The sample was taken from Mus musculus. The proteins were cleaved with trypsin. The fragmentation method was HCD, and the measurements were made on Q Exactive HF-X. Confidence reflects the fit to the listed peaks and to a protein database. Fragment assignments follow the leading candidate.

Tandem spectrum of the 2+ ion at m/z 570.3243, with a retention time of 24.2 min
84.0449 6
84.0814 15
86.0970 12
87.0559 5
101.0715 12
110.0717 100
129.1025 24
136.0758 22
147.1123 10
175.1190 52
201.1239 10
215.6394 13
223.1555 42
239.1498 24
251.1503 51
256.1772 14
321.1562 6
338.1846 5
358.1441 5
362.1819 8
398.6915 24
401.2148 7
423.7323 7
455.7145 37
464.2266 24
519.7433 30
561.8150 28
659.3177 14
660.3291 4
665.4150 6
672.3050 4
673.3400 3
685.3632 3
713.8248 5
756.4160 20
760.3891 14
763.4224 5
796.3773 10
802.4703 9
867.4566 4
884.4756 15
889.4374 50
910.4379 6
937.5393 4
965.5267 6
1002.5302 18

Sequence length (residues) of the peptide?
Length: 9 residues.

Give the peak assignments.
y1+ +R (175.1190) | y2+ +Y (338.1846) | y6+ (756.4160) | y7+ +Q (884.4756) | b2+ +VR (256.1772) | b6+ (665.4150) | b7+ +H (802.4703) | b8+ +Y (965.5267) | y2-NH3+ (321.1562) | y7-NH3+ (867.4566) | b2-NH3+ (239.1498) | a8+ (937.5393) | prec-NH3++ (561.8150) | imm Q-NH3 (84.0449) | imm L/I (86.0970) | imm Q (101.0715) | imm H (110.0717) | imm Y (136.0758)

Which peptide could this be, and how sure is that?
VRQPIAHYR [0.99]

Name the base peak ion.
You are looking at imm H at m/z 110.0717, which corresponds to the immonium ion of histidine.

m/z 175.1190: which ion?
m/z 175.1190 is due to y1+, that is, the last residue (R), charge 1+.

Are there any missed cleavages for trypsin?
The number of missed sites is 1: after R2.

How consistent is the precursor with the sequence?
Calc. m/z 570.3253, error -1.7 ppm.